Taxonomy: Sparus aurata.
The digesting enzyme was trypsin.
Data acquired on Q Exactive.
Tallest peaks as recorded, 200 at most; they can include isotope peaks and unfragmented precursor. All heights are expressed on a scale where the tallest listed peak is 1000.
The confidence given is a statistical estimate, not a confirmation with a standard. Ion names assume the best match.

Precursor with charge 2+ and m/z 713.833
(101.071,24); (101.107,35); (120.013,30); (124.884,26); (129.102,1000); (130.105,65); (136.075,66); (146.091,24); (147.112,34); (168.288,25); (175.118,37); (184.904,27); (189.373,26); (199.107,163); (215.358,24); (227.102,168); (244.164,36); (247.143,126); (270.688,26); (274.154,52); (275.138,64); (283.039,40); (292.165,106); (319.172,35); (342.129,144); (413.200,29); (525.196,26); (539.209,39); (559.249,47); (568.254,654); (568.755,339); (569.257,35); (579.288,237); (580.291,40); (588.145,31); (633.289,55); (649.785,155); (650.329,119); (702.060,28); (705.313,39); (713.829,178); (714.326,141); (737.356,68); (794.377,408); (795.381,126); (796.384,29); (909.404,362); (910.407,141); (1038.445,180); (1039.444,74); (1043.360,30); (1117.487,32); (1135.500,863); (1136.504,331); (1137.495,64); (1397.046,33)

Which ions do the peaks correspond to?
175.12,y1 +R
319.17,y3 +GS
579.29,y5 +PY
650.33,y6 +A
737.36,y7 +S
794.38,y8 +G
909.40,y9 +D
1038.45,y10 +E
1135.50,y11 +P
568.25,y11++
649.79,y12++ +Y
292.17,b2 +KY
633.29,b5 +PED
1117.49,y11-H2O
559.25,y11-H2O++
274.15,b2-H2O
275.14,b2-NH3
101.11,a1
705.31,parent-NH3++
713.83,parent++
199.11,internal PE-CO
227.10,internal PE
342.13,internal PED
136.08,imm(Y)
568.76,y11++ M+1
569.26,y11++ M+2
580.29,y5 M+1
714.33,parent++ M+1
795.38,y8 M+1
796.38,y8 M+2
910.41,y9 M+1
1039.44,y10 M+1
1136.50,y11 M+1

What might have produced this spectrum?
KYPEDGSAPYGSR
Est. probability: 99%